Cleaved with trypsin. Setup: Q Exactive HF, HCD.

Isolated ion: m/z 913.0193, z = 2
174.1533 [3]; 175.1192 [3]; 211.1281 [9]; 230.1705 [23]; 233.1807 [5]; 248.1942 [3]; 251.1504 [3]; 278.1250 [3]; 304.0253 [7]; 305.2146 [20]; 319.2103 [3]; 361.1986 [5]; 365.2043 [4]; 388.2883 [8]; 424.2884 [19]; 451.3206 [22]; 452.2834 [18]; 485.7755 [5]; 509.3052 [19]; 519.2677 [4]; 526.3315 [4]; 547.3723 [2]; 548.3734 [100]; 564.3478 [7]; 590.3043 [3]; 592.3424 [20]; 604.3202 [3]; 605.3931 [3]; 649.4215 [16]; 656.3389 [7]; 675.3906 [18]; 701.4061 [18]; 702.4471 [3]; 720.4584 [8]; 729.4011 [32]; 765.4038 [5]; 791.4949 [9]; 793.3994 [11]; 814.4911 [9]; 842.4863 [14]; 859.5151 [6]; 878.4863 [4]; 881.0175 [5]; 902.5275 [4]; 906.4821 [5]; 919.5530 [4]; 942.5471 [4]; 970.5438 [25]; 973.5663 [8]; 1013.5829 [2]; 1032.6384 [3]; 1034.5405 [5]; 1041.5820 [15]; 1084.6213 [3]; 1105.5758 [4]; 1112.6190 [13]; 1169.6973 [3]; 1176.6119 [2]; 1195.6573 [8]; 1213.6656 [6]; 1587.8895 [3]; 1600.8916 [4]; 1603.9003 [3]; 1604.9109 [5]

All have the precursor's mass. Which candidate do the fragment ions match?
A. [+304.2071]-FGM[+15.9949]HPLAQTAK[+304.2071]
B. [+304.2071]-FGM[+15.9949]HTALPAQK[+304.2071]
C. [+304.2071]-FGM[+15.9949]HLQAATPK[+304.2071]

Option C: [+304.2071]-FGM[+15.9949]HLQAATPK[+304.2071]. Totals of matched b and y ions: 7 for A, 7 for B and 16 for C.

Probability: 0.99
Peaks accounted for:
451.3206: y1
548.3734: y2
649.4215: y3
720.4584: y4
791.4949: y5
919.5530: y6
1032.6384: y7
1169.6973: y8
452.2834: b1
509.3052: b2
656.3389: b3
793.3994: b4
906.4821: b5
1034.5405: b6
1105.5758: b7
1176.6119: b8
702.4471: y4-H2O
902.5275: y6-NH3
592.3424: b3-CH4SO
729.4011: b4-CH4SO
842.4863: b5-CH4SO
970.5438: b6-CH4SO
1041.5820: b7-CH4SO
1112.6190: b8-CH4SO
1213.6656: b9-CH4SO
424.2884: a1
765.4038: a4
878.4863: a5
881.0175: parent-CH4SO++
251.1504: HL internal
305.2146: whole tag